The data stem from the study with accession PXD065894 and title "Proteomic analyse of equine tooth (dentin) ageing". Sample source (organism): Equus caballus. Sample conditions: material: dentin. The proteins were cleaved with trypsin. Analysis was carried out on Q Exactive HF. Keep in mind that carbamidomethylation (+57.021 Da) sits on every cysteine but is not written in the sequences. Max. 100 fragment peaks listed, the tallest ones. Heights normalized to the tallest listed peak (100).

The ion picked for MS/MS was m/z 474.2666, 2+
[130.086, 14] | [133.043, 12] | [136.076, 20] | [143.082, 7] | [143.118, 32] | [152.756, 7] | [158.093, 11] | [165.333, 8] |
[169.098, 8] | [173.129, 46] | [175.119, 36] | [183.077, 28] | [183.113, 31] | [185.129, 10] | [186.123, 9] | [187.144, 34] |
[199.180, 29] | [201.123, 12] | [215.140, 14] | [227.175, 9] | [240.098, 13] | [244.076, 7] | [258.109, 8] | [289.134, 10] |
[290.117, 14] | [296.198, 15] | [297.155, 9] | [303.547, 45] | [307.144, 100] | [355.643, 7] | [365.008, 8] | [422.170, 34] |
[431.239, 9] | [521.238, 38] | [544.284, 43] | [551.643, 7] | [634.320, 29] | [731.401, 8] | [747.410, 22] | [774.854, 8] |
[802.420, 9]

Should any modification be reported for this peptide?
Negative.

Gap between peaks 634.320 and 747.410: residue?
Taking the difference yields 113.090, in agreement with leucine or isoleucine (L/I), residue mass 113.084.

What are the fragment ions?
307.144 -> y2, 173.129 -> a2, 521.238 -> y4, 422.170 -> y3, 187.144 -> internal-TL-28, 183.113 -> b2-18, 199.180 -> internal-LI-28, 634.320 -> y5, 747.410 -> y6, 296.198 -> b3-18, 290.117 -> y2-17, 215.140 -> internal-TL, 130.086 -> y1-17, 201.123 -> b2, 133.043 -> imm(C(cam)), 289.134 -> y2-18, 227.175 -> internal-LI

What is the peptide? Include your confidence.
{"VTLIVDCK": "high, 99%"}

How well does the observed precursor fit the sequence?
Calculation gives m/z 474.2652, hence an error of +3.1 ppm.

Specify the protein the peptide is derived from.
Collagen alpha-2(XI) chain (COL11A2, A0A9L0SVZ6), residues 161 to 168.